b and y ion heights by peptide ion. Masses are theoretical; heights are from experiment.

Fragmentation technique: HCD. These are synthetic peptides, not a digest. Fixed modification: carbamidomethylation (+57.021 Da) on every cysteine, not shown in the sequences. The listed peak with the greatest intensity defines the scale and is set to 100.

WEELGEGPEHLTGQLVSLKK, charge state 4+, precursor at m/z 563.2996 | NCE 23
147.11|13 (y_1)
238.17|7 (y_4++)
287.70|15 (y_5++)
316.13|85 (b_2)
344.24|11 (y_6++)
445.17|30 (b_3)
475.32|77 (y_4)
483.95|11 (y_13+++)
502.96|65 (y_14+++)
564.98|93 (y_16+++)
574.39|43 (y_5)
602.68|92 (y_17+++)
645.69|100 (y_18+++)
688.70|61 (y_19+++)
725.42|14 (y_13++)
753.94|54 (y_14++)
782.36|57 (b_14++)
818.46|12 (y_15++)
838.90|33 (b_15++)
846.97|55 (y_16++)

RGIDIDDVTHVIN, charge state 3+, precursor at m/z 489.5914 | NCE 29
133.06|74 (y_1)
327.21|11 (b_3)
442.24|80 (b_4)
555.32|34 (b_5)
561.78|100 (b_10++)
583.32|22 (y_5)
611.31|49 (b_11++)
670.35|24 (b_6)
785.38|38 (b_7)
912.44|15 (y_8)
985.49|23 (b_9)

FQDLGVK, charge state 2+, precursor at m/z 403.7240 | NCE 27
147.11|20 (y_1)
246.18|5 (y_2)
276.13|22 (b_2)
303.20|19 (y_3)
330.19|4 (y_6++)
391.16|9 (b_3)
416.29|29 (y_4)
504.25|1 (b_4)
531.31|100 (y_5)
561.27|2 (b_5)
659.37|63 (y_6)

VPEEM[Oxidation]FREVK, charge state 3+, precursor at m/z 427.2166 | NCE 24
147.11|4 (y_1)
197.13|2 (b_2)
246.18|7 (y_2)
413.22|1 (y_6++)
453.21|1 (b_7++)
477.74|5 (y_7++)
517.73|6 (b_8++)
542.26|18 (y_8++)
567.27|1 (b_9++)
590.79|100 (y_9++)
678.39|1 (y_5)
825.43|1 (y_6)
954.47|2 (y_7)
1034.46|2 (b_8)
1083.51|1 (y_8)

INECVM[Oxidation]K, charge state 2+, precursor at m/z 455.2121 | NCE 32
147.11|42 (y_1)
228.13|18 (b_2)
294.15|54 (y_2)
393.22|15 (y_3)
553.25|39 (y_4)
682.29|55 (y_5)
796.33|100 (y_6)

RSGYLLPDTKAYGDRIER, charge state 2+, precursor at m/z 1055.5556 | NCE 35
175.12|21 (y_1)
244.14|2 (b_2)
304.16|2 (y_2)
417.25|12 (y_3)
464.23|2 (b_4)
573.35|26 (y_4)
577.31|4 (b_5)
604.82|5 (y_10++)
690.39|11 (b_6)
710.86|1 (y_12++)
767.40|1 (y_13++)
769.39|1 (b_14++)
847.44|8 (b_15++)
902.47|65 (b_8)
903.98|3 (b_16++)
933.99|1 (y_16++)
968.50|77 (b_17++)
977.51|100 (y_17++)
1003.52|5 (b_9)
1131.62|3 (b_10)
1202.65|1 (b_11)
1208.64|10 (y_10)
1420.72|2 (y_12)
1422.74|1 (b_13)
1537.76|18 (b_14)
1806.95|1 (b_16)

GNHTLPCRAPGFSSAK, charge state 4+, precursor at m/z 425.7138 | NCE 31
147.11|43 (y_1)
196.61|4 (y_4++)
218.15|15 (y_2)
270.14|3 (y_5++)
305.18|16 (y_3)
309.13|8 (b_3)
392.21|38 (y_4)
393.20|29 (y_11+++)
410.18|21 (b_4)
460.75|5 (y_9++)
504.25|14 (b_9++)
510.26|3 (y_14+++)
523.26|14 (b_5)
539.28|4 (y_5)
540.77|23 (y_10++)
581.28|29 (b_11++)
589.29|100 (y_11++)
596.30|9 (y_6)
693.36|5 (y_7)

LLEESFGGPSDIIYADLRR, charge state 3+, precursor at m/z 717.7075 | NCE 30
175.12|11 (y_1)
222.66|1 (y_3++)
227.18|47 (b_2)
356.22|12 (b_3)
397.22|1 (y_6++)
444.30|14 (y_3)
485.26|5 (b_4)
510.30|15 (y_8++)
567.82|3 (y_9++)
572.29|2 (b_5)
630.37|1 (y_5)
659.86|17 (y_11++)
688.37|29 (y_12++)
716.88|100 (y_13++)
790.41|45 (y_14++)
793.43|2 (y_6)
833.93|66 (y_15++)
898.45|44 (y_16++)
962.97|69 (y_17++)
1019.52|8 (y_18++)

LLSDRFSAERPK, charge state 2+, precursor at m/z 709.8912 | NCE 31
147.11|7 (y_1)
227.18|10 (b_2)
244.17|17 (y_2)
400.27|18 (y_3)
495.78|78 (y_8++)
553.29|8 (y_9++)
585.34|9 (b_5)
588.31|100 (b_10++)
596.81|3 (y_10++)
600.35|6 (y_5)
636.84|9 (b_11++)
687.38|13 (y_6)
819.44|2 (b_7)
834.45|16 (y_7)
890.47|5 (b_8)
1019.52|16 (b_9)

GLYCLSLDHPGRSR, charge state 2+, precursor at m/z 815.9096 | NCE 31
175.12|9 (y_1)
262.15|4 (y_2)
334.18|7 (b_3)
494.21|9 (b_4)
569.31|2 (y_10++)
572.33|16 (y_5)
607.29|8 (b_11++)
607.29|8 (b_5)
649.33|7 (y_11++)
685.34|1 (b_12++)
694.32|5 (b_6)
709.39|100 (y_6)
730.86|6 (y_12++)
787.40|1 (y_13++)
807.41|69 (b_7)
922.43|16 (b_8)
1024.53|2 (y_9)
1059.49|7 (b_9)

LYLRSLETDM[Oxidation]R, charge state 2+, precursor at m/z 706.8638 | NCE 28
175.12|5 (y_1)
277.15|4 (b_2)
322.15|75 (y_2)
538.23|5 (y_4)
546.34|2 (b_4)
667.27|1 (y_5)
746.46|1 (b_6)
867.39|4 (y_7)
875.50|9 (b_7)
976.55|1 (b_8)
1091.57|100 (b_9)
1238.61|1 (b_10)